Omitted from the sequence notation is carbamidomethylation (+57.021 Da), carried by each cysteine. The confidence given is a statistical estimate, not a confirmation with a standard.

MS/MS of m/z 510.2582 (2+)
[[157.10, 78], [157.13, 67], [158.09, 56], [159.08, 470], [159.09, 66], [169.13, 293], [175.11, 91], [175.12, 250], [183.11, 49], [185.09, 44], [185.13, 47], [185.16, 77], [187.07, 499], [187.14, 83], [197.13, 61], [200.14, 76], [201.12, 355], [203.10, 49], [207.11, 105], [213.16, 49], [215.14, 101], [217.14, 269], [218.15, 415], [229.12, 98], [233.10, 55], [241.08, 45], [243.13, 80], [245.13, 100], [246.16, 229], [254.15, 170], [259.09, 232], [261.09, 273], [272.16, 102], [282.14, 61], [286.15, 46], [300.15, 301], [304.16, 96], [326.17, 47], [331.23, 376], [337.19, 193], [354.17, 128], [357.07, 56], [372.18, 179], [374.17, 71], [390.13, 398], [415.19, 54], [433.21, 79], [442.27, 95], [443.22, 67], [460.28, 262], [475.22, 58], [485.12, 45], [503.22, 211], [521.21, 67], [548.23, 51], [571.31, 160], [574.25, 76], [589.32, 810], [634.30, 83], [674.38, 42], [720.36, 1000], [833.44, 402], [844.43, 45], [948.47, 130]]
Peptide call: ADLMEELAK 0.99
Modifications: none
Error: +1.3 ppm
Share of listed intensity explained: 74%
Protein match: Signal recognition particle receptor FtsY (ftsY, Q5LTS4)
Taxon: Ruegeria pomeroyi
Annotation:
[[157.10, 78] <?>, [157.13, 67] <LA-CO internal>, [158.09, 56] <?>, [159.08, 470] <a2>, [159.09, 66] <?>, [169.13, 293] <?>, [175.11, 91] <?>, [175.12, 250] <?>, [183.11, 49] <?>, [185.09, 44] <?>, [185.13, 47] <LA internal>, [185.16, 77] <?>, [187.07, 499] <b2>, [187.14, 83] <?>, [197.13, 61] <?>, [200.14, 76] <y2-H2O>, [201.12, 355] <y2-NH3>, [203.10, 49] <?>, [207.11, 105] <?>, [213.16, 49] <?>, [215.14, 101] <EL-CO internal>, [217.14, 269] <LM-CO internal>, [218.15, 415] <y2>, [229.12, 98] <DL internal>, [233.10, 55] <ME-CO internal>, [241.08, 45] <EE-H2O internal>, [243.13, 80] <EL internal>, [245.13, 100] <LM internal>, [246.16, 229] <?>, [254.15, 170] <?>, [259.09, 232] <EE internal>, [261.09, 273] <ME internal>, [272.16, 102] <a3>, [282.14, 61] <b3-H2O>, [286.15, 46] <?>, [300.15, 301] <b3>, [304.16, 96] <?>, [326.17, 47] <?>, [331.23, 376] <y3>, [337.19, 193] <?>, [354.17, 128] <EEL-H2O internal>, [357.07, 56] <?>, [372.18, 179] <EEL internal>, [374.17, 71] <LME internal>, [390.13, 398] <MEE internal>, [415.19, 54] <?>, [433.21, 79] <?>, [442.27, 95] <y4-H2O>, [443.22, 67] <EELA internal>, [460.28, 262] <y4>, [475.22, 58] <?>, [485.12, 45] <?>, [503.22, 211] <LMEE internal>, [521.21, 67] <?>, [548.23, 51] <?>, [571.31, 160] <y5-H2O>, [574.25, 76] <?>, [589.32, 810] <y5>, [634.30, 83] <?>, [674.38, 42] <?>, [720.36, 1000] <y6>, [833.44, 402] <y7>, [844.43, 45] <?>, [948.47, 130] <y8>]

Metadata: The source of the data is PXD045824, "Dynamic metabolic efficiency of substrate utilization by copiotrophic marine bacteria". Species listed for the study: Alteromonas macleodii and Ruegeria pomeroyi DSS-3. Sample conditions: strain: DSS-3; material: cells; medium: glucose + acetate. Proteolysis was carried out with trypsin. Instrument: Orbitrap Fusion.